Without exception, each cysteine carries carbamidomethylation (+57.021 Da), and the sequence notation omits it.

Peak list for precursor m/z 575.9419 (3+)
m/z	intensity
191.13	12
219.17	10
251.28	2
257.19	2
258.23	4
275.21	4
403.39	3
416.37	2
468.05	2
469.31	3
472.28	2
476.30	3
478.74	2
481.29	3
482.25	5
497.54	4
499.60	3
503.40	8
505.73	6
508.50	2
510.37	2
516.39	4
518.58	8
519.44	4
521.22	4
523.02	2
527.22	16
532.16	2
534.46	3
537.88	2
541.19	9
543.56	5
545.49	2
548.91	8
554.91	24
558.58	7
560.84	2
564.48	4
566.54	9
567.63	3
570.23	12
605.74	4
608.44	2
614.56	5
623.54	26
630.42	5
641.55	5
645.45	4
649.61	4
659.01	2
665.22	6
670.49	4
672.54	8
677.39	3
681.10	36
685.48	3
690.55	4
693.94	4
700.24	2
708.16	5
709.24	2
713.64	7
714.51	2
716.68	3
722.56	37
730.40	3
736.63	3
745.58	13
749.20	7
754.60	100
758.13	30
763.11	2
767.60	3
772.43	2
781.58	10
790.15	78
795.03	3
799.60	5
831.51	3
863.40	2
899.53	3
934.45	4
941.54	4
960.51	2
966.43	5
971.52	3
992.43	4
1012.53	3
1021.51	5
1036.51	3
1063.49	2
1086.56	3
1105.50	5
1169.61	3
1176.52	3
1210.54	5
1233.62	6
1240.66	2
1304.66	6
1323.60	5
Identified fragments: 275.21 -> y(2); 403.39 -> y(3); 516.39 -> y(4); 645.45 -> y(5); 831.51 -> y(7); 960.51 -> y(8); 623.54 -> y(10)(2+); 681.10 -> y(11)(2+); 754.60 -> y(12)(2+); 503.40 -> y(12)(3+); 790.15 -> y(13)(2+); 219.17 -> b(2); 541.19 -> b(9)(2+); 1210.54 -> b(10); 605.74 -> b(10)(2+); 1323.60 -> b(11); 745.58 -> y(12)-H2O(2+); 191.13 -> a(2); 527.22 -> y(13)(3+) or b(13)(3+); 781.58 -> b(13)-H2O(2+) or y(13)-NH3(2+); 570.23 -> p-H2O(3+)
Hits:
#1 FAM[Oxidation]DEREGEEIKQK	99%
PTMs: oxidation on M3 | Molecular formula: C72H116N20O27S | Mass error: -0.0 ppm | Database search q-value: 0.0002 | Order not fixed by the main ion series: E5-R6, G8-E9, Q13-K14

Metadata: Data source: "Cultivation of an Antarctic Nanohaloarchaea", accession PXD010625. The study cultivates the Antarctic nanohaloarchaeon Candidatus Nanohaloarchaeum antarcticus and shows it depends on the haloarchaeal host Halorubrum lacusprofundi. Proteomics of an enrichment co-culture rich in the nanohaloarchaeon assessed its metabolic pathways and the very large SPEARE protein. Protein from one culture was separated by gel electrophoresis into molecular-weight slices, and each slice was analysed. The peptides come from proteins digested with trypsin. Instrument used: Orbitrap Fusion Lumos. Fragment masses are of low resolution, good to about 0.5 m/z.